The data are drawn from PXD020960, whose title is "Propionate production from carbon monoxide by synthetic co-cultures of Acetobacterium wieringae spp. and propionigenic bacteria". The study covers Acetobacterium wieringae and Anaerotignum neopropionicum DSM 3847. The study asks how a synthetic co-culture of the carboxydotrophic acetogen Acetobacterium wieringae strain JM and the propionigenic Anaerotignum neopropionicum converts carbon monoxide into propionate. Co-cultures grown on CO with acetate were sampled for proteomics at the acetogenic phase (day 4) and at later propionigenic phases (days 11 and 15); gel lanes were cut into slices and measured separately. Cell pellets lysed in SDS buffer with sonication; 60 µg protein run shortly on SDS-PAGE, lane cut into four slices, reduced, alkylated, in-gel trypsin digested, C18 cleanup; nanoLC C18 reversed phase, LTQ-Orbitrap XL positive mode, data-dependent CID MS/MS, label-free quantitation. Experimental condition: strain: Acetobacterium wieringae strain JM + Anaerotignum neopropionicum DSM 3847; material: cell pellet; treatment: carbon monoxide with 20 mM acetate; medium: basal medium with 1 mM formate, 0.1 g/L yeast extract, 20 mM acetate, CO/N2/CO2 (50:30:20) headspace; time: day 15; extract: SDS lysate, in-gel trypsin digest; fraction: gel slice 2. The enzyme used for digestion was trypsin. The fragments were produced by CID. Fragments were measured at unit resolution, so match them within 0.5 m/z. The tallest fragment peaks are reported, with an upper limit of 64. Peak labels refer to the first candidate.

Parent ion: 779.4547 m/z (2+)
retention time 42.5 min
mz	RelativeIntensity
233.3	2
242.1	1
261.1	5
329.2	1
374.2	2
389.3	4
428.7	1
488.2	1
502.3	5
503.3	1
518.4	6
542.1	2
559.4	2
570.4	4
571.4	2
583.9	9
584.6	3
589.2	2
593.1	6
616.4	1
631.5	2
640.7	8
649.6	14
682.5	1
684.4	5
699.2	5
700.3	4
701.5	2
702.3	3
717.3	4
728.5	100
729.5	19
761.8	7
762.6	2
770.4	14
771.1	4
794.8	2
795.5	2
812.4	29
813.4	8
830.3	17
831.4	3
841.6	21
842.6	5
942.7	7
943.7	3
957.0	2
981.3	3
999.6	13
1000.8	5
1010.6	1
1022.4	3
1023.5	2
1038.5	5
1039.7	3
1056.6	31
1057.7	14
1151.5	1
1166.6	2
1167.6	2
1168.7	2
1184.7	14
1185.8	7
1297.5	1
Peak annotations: 389.3 [y3 +TLR] | 518.4 [y4 +E] | 728.5 [y6 +PI] | 841.6 [y7 +I] | 942.7 [y8 +T] | 999.6 [y9 +G] | 1056.6 [y10 +G] | 1184.7 [y11 +Q] | 593.1 [y11^2] | 649.6 [y12^2 +I] | 261.1 [b2 +FL] | 502.3 [b4 +IQ] | 559.4 [b5 +G] | 717.3 [b7 +GT] | 830.3 [b8 +I] | 1038.5 [y10-H2O] | 1167.6 [y11-NH3] | 583.9 [y11-H2O^2] | 640.7 [y12-H2O^2] | 812.4 [b8-H2O] | 770.4 [precursor-H2O^2] | 503.3 [b4+i] | 729.5 [y6+i] | 813.4 [b8-H2O+i] | 831.4 [b8+i] | 842.6 [y7+i] | 943.7 [y8+i] | 1000.8 [y9+i] | 1057.7 [y10+i] | 1168.7 [y11-NH3+i] | 1185.8 [y11+i]
Peptide call: FLIQGGTIPIETLR (confidence 99%)
Modified residues: none; Calculated mass: 1556.8926 Da; Mass error: +1.4 ppm; Explained intensity: 83%; Protein match: V-type sodium ATPase subunit C (ntpC, A0A136WD11); Residues: 112-125; Protein's organism: Anaerotignum neopropionicum; Residues the ladder does not order: F1-L2, P9-I10, T12-R14